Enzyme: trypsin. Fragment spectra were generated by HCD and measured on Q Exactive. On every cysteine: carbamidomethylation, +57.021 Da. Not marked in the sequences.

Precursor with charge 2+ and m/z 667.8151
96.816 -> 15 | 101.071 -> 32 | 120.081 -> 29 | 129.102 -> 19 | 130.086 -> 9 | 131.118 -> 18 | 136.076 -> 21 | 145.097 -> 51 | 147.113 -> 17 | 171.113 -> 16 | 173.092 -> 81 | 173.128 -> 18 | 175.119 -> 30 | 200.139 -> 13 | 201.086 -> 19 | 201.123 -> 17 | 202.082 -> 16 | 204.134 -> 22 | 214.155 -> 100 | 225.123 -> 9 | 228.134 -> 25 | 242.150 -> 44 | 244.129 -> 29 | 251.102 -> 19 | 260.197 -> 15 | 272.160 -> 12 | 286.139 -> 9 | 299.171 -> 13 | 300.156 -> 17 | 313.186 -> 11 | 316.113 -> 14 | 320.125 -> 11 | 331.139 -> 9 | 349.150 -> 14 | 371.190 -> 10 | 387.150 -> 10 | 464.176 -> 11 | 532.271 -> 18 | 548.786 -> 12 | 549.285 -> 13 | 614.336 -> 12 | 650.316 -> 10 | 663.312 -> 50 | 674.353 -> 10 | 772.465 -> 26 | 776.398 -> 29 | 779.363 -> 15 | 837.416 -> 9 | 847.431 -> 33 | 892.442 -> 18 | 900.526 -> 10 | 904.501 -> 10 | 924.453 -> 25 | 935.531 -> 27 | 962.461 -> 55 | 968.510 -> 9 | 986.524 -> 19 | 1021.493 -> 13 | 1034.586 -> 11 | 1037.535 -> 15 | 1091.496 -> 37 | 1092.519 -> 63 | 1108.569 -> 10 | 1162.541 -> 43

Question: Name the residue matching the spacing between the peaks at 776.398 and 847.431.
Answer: The distance between the peaks is 71.033, which fits the residue mass of alanine (A), 71.037.

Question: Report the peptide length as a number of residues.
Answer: The peptide is 12 residues long.

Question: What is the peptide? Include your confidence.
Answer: TAAEDALMEVER - 0.99

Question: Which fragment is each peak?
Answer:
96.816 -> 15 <?> | 101.071 -> 32 <?> | 120.081 -> 29 <?> | 129.102 -> 19 <?> | 130.086 -> 9 <?> | 131.118 -> 18 <?> | 136.076 -> 21 <?> | 145.097 -> 51 <a2> | 147.113 -> 17 <?> | 171.113 -> 16 <?> | 173.092 -> 81 <b2> | 173.128 -> 18 <?> | 175.119 -> 30 <y1> | 200.139 -> 13 <?> | 201.086 -> 19 <?> | 201.123 -> 17 <?> | 202.082 -> 16 <?> | 204.134 -> 22 <?> | 214.155 -> 100 <?> | 225.123 -> 9 <?> | 228.134 -> 25 <?> | 242.150 -> 44 <?> | 244.129 -> 29 <b3> | 251.102 -> 19 <?> | 260.197 -> 15 <?> | 272.160 -> 12 <?> | 286.139 -> 9 <?> | 299.171 -> 13 <?> | 300.156 -> 17 <int(DAL)> | 313.186 -> 11 <?> | 316.113 -> 14 <int(AED)> | 320.125 -> 11 <?> | 331.139 -> 9 <?> | 349.150 -> 14 <?> | 371.190 -> 10 <?> | 387.150 -> 10 <int(AAED)> | 464.176 -> 11 <?> | 532.271 -> 18 <y4> | 548.786 -> 12 <?> | 549.285 -> 13 <?> | 614.336 -> 12 <?> | 650.316 -> 10 <?> | 663.312 -> 50 <y5> | 674.353 -> 10 <?> | 772.465 -> 26 <?> | 776.398 -> 29 <y6> | 779.363 -> 15 <?> | 837.416 -> 9 <?> | 847.431 -> 33 <y7> | 892.442 -> 18 <?> | 900.526 -> 10 <?> | 904.501 -> 10 <?> | 924.453 -> 25 <?> | 935.531 -> 27 <?> | 962.461 -> 55 <y8> | 968.510 -> 9 <?> | 986.524 -> 19 <?> | 1021.493 -> 13 <?> | 1034.586 -> 11 <?> | 1037.535 -> 15 <?> | 1091.496 -> 37 <y9> | 1092.519 -> 63 <?> | 1108.569 -> 10 <?> | 1162.541 -> 43 <y10>

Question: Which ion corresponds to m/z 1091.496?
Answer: The ion y9 accounts for m/z 1091.496: the last 9 residues (EDALMEVER), charge 1+.

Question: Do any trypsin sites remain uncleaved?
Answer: The peptide contains none.

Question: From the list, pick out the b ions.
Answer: b2 and b3.